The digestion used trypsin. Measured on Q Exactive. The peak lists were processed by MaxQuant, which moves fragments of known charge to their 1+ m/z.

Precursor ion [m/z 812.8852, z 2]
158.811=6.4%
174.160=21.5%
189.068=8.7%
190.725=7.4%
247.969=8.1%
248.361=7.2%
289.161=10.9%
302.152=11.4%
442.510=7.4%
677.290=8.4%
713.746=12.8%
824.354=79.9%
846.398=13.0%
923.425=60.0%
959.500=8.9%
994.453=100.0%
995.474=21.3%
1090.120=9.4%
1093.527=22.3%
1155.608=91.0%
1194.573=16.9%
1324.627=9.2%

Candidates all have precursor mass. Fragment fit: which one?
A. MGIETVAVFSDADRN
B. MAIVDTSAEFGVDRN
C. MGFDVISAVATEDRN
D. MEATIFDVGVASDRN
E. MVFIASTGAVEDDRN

Answer A: MGIETVAVFSDADRN.

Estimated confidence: very high
Marked peaks: 289.161 y2+; 677.290 y6+; 824.354 y7+; 923.425 y8+; 994.453 y9+; 1093.527 y10+; 1194.573 y11+; 189.068 b2+; 302.152 b3+